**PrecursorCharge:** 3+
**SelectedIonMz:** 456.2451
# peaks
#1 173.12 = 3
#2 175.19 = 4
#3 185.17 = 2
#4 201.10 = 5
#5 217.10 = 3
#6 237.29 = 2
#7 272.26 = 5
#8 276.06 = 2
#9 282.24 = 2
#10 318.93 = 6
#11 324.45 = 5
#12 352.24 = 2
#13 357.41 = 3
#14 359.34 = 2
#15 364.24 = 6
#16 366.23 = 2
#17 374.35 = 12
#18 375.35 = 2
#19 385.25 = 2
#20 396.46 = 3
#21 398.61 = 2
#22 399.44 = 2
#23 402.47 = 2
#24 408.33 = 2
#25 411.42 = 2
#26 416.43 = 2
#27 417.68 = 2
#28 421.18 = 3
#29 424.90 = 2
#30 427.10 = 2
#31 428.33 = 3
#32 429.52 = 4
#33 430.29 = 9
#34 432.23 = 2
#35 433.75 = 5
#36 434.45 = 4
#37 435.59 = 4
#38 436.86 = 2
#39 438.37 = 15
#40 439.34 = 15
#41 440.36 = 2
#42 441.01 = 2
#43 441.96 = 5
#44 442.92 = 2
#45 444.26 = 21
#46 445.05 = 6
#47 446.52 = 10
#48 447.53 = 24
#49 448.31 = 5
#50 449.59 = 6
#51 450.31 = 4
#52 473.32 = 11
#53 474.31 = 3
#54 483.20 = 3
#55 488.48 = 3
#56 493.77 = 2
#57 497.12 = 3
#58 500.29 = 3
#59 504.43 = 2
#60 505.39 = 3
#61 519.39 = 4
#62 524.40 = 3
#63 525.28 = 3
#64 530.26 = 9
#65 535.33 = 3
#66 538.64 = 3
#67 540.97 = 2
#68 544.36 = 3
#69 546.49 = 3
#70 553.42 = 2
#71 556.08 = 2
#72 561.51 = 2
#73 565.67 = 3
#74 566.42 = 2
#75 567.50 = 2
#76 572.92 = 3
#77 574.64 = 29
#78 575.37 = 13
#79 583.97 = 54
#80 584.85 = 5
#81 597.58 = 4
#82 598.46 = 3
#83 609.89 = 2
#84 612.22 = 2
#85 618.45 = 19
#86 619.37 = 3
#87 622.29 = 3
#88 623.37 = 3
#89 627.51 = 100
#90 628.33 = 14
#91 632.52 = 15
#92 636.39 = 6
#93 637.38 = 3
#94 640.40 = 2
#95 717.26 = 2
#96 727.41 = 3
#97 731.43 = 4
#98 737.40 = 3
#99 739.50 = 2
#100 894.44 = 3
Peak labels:
ion	m/z
y3	374.35
y4	473.32
y5	636.39
y6	737.40
y10 2+	583.97
y11 2+	627.51
b2	201.10
b7	731.43
b8	894.44
y8-H2O 2+	446.52
a4	430.29
y5-H2O or y11-H2O 2+	618.45
y3 isotope	375.35
y4 isotope	474.31
y5 isotope	637.38
Proposed peptide: ISEKDGTYVINK
Confidence: 0.99
Chemical formula: C60H99N15O21
Calculated monoisotopic mass: 1365.7140 Da
Precursor mass error: -0.4 ppm
Share of listed intensity explained: 39%
Bond coverage: 6 of 11
Precursor neutral mass: 1365.713 Da

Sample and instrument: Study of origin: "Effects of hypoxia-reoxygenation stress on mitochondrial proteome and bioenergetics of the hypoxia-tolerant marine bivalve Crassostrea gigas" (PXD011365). The biological source of the sample is Magallana gigas. Digested with trypsin. Low-resolution MS/MS; allow 0.5 m/z on fragment masses.